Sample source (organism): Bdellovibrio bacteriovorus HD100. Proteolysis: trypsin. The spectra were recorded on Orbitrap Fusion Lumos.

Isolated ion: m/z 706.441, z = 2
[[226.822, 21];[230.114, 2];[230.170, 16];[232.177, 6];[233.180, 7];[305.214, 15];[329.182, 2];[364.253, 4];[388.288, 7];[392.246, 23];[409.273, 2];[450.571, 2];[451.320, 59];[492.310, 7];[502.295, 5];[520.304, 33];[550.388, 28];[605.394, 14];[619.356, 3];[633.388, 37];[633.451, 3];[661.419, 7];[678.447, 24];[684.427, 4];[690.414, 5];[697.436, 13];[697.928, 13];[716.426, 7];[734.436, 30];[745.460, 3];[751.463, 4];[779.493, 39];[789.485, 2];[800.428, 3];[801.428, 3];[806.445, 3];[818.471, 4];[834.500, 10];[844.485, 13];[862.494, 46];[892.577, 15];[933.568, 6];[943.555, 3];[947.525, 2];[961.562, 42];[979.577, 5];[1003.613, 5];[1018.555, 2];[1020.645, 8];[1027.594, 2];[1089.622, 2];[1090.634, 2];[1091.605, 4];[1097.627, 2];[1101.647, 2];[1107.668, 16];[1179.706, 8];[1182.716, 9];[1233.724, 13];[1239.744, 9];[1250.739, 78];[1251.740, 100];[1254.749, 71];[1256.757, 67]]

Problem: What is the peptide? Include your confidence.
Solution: [TMTpro]-SQLTQVK[TMTpro]
Est. probability: 0.95
Other candidates: none in contention

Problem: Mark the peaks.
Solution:
230.114	int TQ
305.214	intact tag
329.182	int TQV
364.253	a1
392.246	b1
451.320	y1
492.310	a2
502.295	b2-H2O
520.304	b2
550.388	y2
605.394	a3
633.388	b3
661.419	y3-NH3
678.447	y3
697.436	precursor-H2O²⁺
697.928	precursor-NH3²⁺
716.426	b4-H2O
734.436	b4
779.493	y4
834.500	a5
844.485	b5-H2O
862.494	b5
892.577	y5
933.568	a6
943.555	b6-H2O
961.562	b6
1003.613	y6-NH3
1020.645	y6

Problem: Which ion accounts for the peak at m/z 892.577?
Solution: The ion at m/z 892.577 is y5, corresponding to the last 5 residues (LTQVK), charge 1+.